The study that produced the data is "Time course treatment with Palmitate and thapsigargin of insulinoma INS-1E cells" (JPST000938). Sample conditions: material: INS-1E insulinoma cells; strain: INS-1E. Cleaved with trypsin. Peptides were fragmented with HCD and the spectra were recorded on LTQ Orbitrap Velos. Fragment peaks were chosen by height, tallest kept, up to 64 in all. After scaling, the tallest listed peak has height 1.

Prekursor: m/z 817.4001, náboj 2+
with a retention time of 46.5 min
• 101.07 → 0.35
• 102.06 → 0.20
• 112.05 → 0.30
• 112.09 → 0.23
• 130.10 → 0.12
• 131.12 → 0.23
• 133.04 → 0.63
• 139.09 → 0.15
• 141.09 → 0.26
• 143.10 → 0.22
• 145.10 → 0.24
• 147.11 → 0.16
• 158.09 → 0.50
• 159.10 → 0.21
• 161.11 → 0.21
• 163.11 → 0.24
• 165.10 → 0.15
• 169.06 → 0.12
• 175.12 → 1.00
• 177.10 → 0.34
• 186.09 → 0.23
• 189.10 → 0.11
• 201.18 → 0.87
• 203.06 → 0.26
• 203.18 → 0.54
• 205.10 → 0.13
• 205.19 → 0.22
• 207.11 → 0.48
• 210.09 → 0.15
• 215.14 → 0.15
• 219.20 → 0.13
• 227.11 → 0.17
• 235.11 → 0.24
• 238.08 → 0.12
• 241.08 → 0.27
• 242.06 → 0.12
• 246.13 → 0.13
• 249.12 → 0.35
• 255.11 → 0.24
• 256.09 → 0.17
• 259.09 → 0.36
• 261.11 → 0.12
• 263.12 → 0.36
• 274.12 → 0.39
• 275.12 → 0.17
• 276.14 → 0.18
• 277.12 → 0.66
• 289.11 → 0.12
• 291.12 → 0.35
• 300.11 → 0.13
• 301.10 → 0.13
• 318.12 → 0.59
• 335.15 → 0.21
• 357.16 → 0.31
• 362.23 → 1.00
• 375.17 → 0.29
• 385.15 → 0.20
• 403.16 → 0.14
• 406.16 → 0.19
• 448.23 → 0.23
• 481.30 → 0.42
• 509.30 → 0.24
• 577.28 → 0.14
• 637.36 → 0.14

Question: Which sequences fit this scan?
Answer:
  (itraq8)-GFQGSFEELC(cam)R (0.99)

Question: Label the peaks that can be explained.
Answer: 101.07 is immonium Q; 102.06 is immonium E; 112.09 is immonium R-NH3; 133.04 is immonium C(cam); 158.09 is y1-NH3+; 175.12 is y1+; 318.12 is y2-NH3+; 335.15 is y2+; 362.23 is b1+; 385.15 is int(ELC(cam)-H2O); 403.16 is int(ELC(cam)); 406.16 is int(FEE); 448.23 is y3+; 481.30 is a2+; 509.30 is b2+; 577.28 is y4+; 637.36 is b3+

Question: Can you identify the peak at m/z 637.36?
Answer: The peak at m/z 637.36 is b3+: the first 3 residues (GFQ), charge 1+.